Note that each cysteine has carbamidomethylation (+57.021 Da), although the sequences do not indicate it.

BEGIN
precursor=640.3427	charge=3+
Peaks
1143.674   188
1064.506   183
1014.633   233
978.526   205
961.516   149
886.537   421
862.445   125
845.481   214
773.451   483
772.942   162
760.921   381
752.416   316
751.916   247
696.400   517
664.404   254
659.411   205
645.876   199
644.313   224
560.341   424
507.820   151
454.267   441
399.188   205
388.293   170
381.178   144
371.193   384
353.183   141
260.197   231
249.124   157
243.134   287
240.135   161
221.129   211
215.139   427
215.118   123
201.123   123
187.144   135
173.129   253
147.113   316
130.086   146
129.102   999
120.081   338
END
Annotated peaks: y1 +K (147.113), y2 +L (260.197), y3 +K (388.293), y5 +GD (560.341), y6 +V (659.411), y7 +N (773.451), y8 +L (886.537), y9 +K (1014.633), y9++ (507.820), y10 +E (1143.674), y11++ +F (645.876), y12++ +T (696.400), y13++ +E (760.921), b4 (399.188), y1-H2O (129.102), y1-NH3 (130.086), y13-H2O++ (751.916), b4-H2O (381.178), a4 (371.193), internal SL-CO (173.129), internal SL (201.123), internal LE-CO (215.139), internal TF-CO (221.129), internal LE (243.134), internal TF (249.124), F immonium (120.081), y13-H2O++ isotope (752.416)
Proposed peptide: (pyro)-ESSLETFEKLNVGDKLK
ID confidence: 0.99
Modifications: cyclisation to pyroglutamate on the N-terminus; Elemental formula: C85H139N21O29; Matched intensity: 76%; Measured neutral mass: 1918.006 Da; Order not fixed by the main ion series: E1-L4, G13-D14

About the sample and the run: Organism(s): Borreliella burgdorferi. Conditions of this sample: run type: fraction series; strain: B31-5A4; extract: total proteome, high pH reversed-phase fractionation; fraction: fraction 3.